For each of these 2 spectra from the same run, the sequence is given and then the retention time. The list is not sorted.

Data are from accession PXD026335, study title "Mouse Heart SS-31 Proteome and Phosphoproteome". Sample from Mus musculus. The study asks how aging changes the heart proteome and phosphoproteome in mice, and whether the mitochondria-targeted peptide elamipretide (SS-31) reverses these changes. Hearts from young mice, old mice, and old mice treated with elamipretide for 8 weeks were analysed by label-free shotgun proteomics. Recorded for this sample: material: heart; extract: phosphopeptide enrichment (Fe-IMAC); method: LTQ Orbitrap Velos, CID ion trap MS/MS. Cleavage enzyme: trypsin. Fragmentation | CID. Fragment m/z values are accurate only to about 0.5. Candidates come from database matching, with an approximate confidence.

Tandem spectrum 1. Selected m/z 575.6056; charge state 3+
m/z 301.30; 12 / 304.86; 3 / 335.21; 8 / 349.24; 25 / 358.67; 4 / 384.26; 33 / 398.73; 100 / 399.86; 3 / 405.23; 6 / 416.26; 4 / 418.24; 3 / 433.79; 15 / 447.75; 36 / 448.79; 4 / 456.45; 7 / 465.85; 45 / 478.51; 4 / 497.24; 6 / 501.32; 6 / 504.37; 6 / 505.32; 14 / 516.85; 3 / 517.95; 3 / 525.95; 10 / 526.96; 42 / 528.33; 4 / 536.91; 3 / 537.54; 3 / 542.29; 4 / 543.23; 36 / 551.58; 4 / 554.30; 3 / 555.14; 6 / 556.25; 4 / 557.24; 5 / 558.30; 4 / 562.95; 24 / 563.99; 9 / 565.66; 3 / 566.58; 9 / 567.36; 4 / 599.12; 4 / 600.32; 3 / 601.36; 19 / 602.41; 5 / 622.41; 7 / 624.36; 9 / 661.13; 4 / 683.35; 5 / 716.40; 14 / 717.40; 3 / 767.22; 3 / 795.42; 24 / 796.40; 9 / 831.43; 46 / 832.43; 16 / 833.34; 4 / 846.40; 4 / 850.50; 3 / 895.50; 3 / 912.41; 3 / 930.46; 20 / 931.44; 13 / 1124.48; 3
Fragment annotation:
- y(3), 405.23
- y(4), 504.37
- y(5), 601.36
- y(5)^2, 301.30
- y(6), 716.40
- y(6)^2, 358.67
- y(7), 831.43
- y(7)^2, 416.26
- y(8), 930.46
- y(8)^2, 465.85
- b(4), 418.24
- b(7), 795.42
- b(8)^2, 447.75
- b(9)^2, 505.32
- b(10), 1124.48
- b(10)^2, 562.95
- b(5)-98, 501.32
- b(9)-98^2, 456.45
- parent-98^3, 543.23
- y(5) M+1, 602.41
- y(6) M+1, 717.40
- b(7) M+1, 796.40
- y(7) M+1, 832.43
- y(8) M+1, 931.44
Sequence: GRGFT(ph)PVVDDPVTER
Assignment confidence: 99%
Runners-up: none close
RT: 67.7 min

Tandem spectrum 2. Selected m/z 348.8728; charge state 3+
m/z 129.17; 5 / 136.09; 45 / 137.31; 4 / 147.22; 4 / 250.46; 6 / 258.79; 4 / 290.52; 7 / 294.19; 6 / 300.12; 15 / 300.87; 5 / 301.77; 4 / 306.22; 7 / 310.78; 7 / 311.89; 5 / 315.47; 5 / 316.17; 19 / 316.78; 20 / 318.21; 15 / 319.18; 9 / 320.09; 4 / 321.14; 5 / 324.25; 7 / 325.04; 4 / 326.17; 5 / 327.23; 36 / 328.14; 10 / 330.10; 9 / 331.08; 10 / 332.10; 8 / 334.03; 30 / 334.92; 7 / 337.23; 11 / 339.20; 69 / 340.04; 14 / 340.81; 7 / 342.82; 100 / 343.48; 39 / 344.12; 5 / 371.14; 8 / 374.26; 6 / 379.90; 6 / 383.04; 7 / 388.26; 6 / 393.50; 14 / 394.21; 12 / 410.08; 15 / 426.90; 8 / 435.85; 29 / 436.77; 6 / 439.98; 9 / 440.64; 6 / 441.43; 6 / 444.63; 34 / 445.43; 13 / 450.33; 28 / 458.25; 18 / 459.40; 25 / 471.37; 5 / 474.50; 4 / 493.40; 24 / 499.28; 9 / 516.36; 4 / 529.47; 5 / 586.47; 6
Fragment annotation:
- y(2), 331.08
- y(3), 388.26
- y(4), 459.40
- y(5), 516.36
- y(8)^2, 394.21
- y(9)^2, 444.63
- b(4), 458.25
- y(3)-17, 371.14
- b(3)-18, 327.23
- b(9)^2 or y(9)-18^2, 435.85
- parent-18^3, 342.82
Sequence: RTSLAGAGRR
Assignment confidence: 99%
Runners-up: none close
RT: 11.7 min